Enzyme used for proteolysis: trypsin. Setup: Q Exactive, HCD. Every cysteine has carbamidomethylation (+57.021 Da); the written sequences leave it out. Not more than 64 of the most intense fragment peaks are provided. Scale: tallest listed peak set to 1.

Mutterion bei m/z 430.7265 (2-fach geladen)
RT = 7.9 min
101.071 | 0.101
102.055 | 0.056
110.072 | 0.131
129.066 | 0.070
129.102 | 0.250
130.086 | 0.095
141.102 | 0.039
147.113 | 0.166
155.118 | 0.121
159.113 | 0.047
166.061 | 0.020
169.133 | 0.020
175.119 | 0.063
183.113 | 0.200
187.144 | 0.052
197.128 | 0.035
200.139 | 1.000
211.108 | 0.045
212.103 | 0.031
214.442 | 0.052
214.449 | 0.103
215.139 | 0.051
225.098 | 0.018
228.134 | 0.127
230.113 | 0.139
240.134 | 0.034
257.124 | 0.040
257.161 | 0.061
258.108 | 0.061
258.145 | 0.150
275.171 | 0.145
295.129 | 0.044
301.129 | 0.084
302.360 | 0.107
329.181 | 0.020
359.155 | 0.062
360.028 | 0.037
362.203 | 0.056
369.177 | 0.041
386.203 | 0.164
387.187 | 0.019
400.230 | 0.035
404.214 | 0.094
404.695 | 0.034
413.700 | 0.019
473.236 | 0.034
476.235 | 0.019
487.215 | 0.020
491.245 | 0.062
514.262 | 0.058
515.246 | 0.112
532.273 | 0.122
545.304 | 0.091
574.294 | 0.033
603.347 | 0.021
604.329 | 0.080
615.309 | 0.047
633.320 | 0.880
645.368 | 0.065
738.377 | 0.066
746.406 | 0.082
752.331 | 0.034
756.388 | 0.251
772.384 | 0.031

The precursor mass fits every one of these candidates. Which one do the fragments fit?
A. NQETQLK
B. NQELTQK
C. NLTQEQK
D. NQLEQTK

Option: C; peptide: NLTQEQK.

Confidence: near certain, 99%
Fragment annotation:
101.071: imm Q
102.055: imm E
129.102: y1-H2O+
130.086: y1-NH3+
147.113: y1+
187.144: int(LT-CO)
197.128: int(LT-H2O)
200.139: a2+
211.108: b2-NH3+
212.103: int(TQ-H2O)
215.139: int(LT)
228.134: b2+
230.113: int(TQ)
257.161: y2-H2O+
258.108: int(QE)
258.145: y2-NH3+
275.171: y2+
329.181: b3+
359.155: int(TQE)
386.203: y3-H2O+
387.187: y3-NH3+
404.214: y3+
487.215: int(TQEQ)
514.262: y4-H2O+
515.246: y4-NH3+
532.273: y4+
615.309: y5-H2O+
633.320: y5+
746.406: y6+